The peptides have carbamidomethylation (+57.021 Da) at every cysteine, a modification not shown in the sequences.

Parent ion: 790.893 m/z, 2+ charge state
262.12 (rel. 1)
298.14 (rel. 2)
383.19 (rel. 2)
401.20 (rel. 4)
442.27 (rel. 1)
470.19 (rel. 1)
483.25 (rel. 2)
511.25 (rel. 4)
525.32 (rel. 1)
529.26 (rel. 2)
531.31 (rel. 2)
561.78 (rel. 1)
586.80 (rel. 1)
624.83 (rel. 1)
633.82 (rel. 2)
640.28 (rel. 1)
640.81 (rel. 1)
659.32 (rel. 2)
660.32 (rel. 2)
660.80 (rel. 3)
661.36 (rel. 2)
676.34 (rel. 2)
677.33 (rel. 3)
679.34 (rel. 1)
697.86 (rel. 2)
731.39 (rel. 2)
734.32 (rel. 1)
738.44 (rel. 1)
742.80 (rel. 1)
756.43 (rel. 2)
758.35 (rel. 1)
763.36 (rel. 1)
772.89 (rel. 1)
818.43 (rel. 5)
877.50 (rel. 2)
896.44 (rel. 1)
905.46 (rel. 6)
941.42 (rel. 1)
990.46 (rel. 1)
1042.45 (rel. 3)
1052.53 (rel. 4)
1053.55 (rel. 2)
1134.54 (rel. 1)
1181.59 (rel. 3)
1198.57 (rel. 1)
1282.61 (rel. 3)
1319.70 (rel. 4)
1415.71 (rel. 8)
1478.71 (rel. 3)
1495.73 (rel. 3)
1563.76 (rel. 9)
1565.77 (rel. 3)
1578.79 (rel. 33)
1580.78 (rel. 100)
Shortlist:
1) EGK[+86.0368]QFSSAEEAALK | 0.40
2) other | 0.60
Observed mass: 1579.771 Da
Interpreted peaks: y5 at 531.31, y7 at 731.39, y8 at 818.43, y9 at 905.46, y10 at 1052.53, y12++ at 697.86, b3 at 401.20, b4 at 529.26, b5 at 676.34, b6 at 763.36, b3-H2O at 383.19, b4-H2O at 511.25, parent at 1580.78

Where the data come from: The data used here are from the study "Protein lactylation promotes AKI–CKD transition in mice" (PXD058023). Organism of origin: Mus musculus. Experimental condition: material: kidney. Digestion protease: trypsin. Data acquired on timsTOF Pro. Where isotope peaks gave a fragment's charge, it was converted to its singly charged m/z.